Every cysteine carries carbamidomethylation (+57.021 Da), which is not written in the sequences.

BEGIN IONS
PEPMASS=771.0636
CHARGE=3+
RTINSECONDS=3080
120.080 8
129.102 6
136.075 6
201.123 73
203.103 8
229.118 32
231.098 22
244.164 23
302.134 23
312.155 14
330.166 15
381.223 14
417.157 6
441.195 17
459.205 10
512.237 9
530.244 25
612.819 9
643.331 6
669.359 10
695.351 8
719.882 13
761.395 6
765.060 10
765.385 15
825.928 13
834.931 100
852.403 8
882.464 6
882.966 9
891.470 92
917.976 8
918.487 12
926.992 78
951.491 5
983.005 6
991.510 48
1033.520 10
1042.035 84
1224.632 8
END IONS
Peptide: DITEAIETTISLETARADHPK [0.99]
PTMs: none
Calculated mass: 2310.1703 Da
Share of listed intensity explained: 95%
Bonds covered: 10 of 20
Measured neutral mass: 2310.169 Da
Peak identities:
m/z 834.931: y(15)++
m/z 891.470: y(16)++
m/z 1042.035: y(19)++
m/z 926.992: y(17)++
m/z 201.123: a(2)+
m/z 991.510: y(18)++
m/z 229.118: b(2)+
m/z 530.244: b(5)+
m/z 244.164: y(2)+
m/z 302.134: internal-TEA
m/z 231.098: internal-TE
m/z 441.195: b(4)-H2O+
m/z 330.166: b(3)+
m/z 765.385: precursor-NH3+++
m/z 381.223: y(3)+
m/z 312.155: b(3)-H2O+
m/z 825.928: y(15)-H2O++
m/z 719.882: y(13)++
m/z 918.487: y(17)-NH3++
m/z 669.359: y(12)++
m/z 765.060: precursor-H2O+++
m/z 459.205: b(4)+
m/z 1033.520: y(19)-NH3++
m/z 882.966: y(16)-NH3++
m/z 612.819: y(11)++
m/z 512.237: b(5)-H2O+
m/z 917.976: y(17)-H2O++
m/z 1224.632: y(11)+
m/z 203.103: internal-TT
m/z 761.395: y(14)-H2O++
m/z 983.005: y(18)-NH3++
m/z 643.331: b(6)+
m/z 882.464: y(16)-H2O++
m/z 129.102: y(1)-H2O+

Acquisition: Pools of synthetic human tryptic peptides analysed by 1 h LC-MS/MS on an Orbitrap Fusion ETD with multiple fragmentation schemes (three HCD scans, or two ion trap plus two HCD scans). Experimental condition: run type: standard. Method used for fragmentation: HCD. Sample: chemically synthesised peptides.